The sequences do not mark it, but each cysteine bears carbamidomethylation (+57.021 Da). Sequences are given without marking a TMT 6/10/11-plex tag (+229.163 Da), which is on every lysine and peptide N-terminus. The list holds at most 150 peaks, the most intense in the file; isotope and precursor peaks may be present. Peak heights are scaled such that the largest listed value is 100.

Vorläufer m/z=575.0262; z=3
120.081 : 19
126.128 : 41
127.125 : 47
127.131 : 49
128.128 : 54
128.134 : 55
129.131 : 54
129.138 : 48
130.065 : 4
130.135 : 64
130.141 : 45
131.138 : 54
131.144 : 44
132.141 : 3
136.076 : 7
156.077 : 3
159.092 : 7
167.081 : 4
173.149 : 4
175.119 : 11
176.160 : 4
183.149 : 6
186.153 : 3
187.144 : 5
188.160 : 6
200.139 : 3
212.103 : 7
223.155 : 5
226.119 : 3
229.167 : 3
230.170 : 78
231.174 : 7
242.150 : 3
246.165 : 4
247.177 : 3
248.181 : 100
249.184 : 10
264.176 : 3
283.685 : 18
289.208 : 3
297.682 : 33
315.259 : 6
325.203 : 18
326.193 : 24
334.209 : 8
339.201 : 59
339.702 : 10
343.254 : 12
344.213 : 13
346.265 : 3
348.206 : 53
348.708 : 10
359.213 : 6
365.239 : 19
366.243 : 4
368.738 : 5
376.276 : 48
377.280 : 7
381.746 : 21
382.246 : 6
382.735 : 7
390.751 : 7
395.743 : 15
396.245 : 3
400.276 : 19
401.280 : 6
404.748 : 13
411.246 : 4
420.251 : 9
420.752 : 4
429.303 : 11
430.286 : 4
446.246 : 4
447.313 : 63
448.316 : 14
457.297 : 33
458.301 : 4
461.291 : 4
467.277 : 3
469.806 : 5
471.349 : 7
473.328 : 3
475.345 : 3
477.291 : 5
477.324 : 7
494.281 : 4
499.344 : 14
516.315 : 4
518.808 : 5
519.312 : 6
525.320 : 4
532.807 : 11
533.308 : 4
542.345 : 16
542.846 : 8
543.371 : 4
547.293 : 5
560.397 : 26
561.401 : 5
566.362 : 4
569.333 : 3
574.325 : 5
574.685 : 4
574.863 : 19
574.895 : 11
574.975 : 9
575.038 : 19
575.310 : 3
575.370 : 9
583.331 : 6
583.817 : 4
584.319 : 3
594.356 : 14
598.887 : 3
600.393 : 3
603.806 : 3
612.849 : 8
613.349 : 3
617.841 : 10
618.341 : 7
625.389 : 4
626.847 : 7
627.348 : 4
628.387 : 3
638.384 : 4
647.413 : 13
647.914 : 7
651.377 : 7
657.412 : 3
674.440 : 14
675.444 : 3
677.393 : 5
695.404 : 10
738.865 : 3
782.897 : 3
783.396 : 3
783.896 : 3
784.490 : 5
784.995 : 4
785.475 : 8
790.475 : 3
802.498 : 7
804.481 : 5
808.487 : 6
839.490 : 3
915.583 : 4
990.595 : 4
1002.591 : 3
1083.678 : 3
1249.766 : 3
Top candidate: NIHTLLQNLAK
Estimated probability: 0.99
Lower-ranked matches: none found
Mods: only the fixed ones
Calculated mass: 1722.0558 Da
Mass error: +0.6 ppm
Explained intensity: 60%
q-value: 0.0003
From protein: BDNF/NT-3 growth factors receptor (Ntrk2, Q63604)
Residues: 801-811
Precursor neutral mass: 1722.057 Da
Order taken from the database: none
Peak annotations:
- 230.170: tag ion
- 130.135: tag reporter
- 447.313: y2
- 339.201: b4-H2O++
- 128.134: tag reporter
- 131.138: tag reporter
- 128.128: tag reporter
- 129.131: tag reporter
- 348.206: b4++
- 127.131: tag reporter
- 376.276: y1
- 129.138: tag reporter
- 127.125: tag reporter
- 130.141: tag reporter
- 131.144: tag reporter
- 126.128: tag reporter
- 297.682: b3++
- 457.297: b2
- 560.397: y3
- 395.743: b5-H2O++
- 448.316: y2 iso1
- 594.356: b3
- 674.440: y4
- 344.213: b1
- 404.748: b5++
- 429.303: a2
- 695.404: b4
- 339.702: b4-H2O++ iso1
- 348.708: b4++ iso1
- 785.475: y5-NH3
- 231.174: tag ion iso1
- 802.498: y5
- 377.280: y1 iso1
- 808.487: b5
- 561.401: y3 iso1
- 677.393: b4-H2O
- 461.291: b6++
- 915.583: y6
- 543.371: y3-NH3
- 525.320: b7++
- 458.301: b2 iso1
- 566.362: a3
- 430.286: y2-NH3
- 516.315: b7-H2O++
- 675.444: y4 iso1
- 657.412: y4-NH3
- 242.150: internal LQ
- 396.245: b5-H2O++ iso1
- 790.475: b5-H2O
- 132.141: tag reporter iso1

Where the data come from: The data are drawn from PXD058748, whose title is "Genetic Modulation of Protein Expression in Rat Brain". The sample was prepared from Rattus norvegicus. The sample: material: whole brain. The protease here was trypsin. The spectra come from Orbitrap Fusion, and fragmentation was by HCD.